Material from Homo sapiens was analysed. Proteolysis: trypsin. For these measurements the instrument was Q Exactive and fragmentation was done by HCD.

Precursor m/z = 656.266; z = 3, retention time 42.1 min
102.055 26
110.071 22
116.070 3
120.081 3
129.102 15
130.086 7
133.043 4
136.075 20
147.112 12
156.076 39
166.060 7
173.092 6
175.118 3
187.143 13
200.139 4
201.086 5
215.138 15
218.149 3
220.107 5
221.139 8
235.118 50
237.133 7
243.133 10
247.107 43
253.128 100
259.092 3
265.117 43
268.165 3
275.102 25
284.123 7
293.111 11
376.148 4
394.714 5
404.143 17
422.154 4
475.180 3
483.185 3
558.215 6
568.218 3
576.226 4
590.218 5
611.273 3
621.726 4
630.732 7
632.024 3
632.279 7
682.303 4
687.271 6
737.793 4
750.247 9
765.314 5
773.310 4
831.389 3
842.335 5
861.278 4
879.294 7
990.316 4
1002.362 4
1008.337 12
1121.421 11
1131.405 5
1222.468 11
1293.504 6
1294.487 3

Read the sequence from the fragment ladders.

Taking the precursor at m/z 656.266 with its charge of 3+, we get a neutral mass of 1965.776 Da.

With water plus a proton (19.018) as the starting point, the y ladder from the C-terminus reads:
y1 156.076: +137.058 = H
y2 253.128: +97.052 = P
y4 483.185: +230.057 = maybe D + D
y5 611.273: +128.088 = K
y6 682.303: +71.030 = A
y7 842.335: +160.032 = C(+57.02)
y8 1002.362: +160.027 = C(+57.02)
y9 1131.405: +129.043 = E
Subtract the last y ion from the whole peptide (MH+): 835.38 = residues left unassigned

b ladder as read from the N-terminus, with a proton (1.007) as the base:
b2 293.111: +292.104 = a gap, perhaps E + Y
b3 422.154: +129.043 = E

The complement of y 1131.405 lies 414.23 from b 422.154: residues left unassigned

The steps fix [292.104 Da]E[414.23 Da]EC(cam)C(cam)AK[230.057 Da]PH, where a mass stands for residues that they leave open.

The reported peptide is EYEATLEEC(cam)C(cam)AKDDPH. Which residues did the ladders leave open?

292.104: EY, 292.106 by calculation
414.23: ATLE, 414.211 by calculation
230.057: DD, 230.054 by calculation
Peptide mass: 1965.772 Da (calculated).

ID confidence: very strong
Peak assignments: [(253.128, "y2"), (235.118, "y2-H2O"), (265.117, "a2"), (156.076, "y1"), (102.055, "a1"), (275.102, "b2-H2O"), (110.071, "immonium H"), (136.075, "immonium Y"), (404.143, "b3-H2O"), (215.138, "int TL"), (187.143, "int TL-CO"), (293.111, "b2"), (243.133, "int LE"), (630.732, "y10++"), (687.271, "y11++"), (173.092, "int AT"), (201.086, "int EA"), (842.335, "y7"), (1131.405, "y9"), (133.043, "immonium C(cam)"), (1002.362, "y8"), (773.310, "y13++"), (576.226, "b5-H2O"), (621.726, "y10-H2O++"), (682.303, "y6"), (200.139, "int AK"), (737.793, "y12++"), (422.154, "b3"), (475.180, "b4-H2O"), (611.273, "y5"), (483.185, "y4"), (259.092, "int EE")]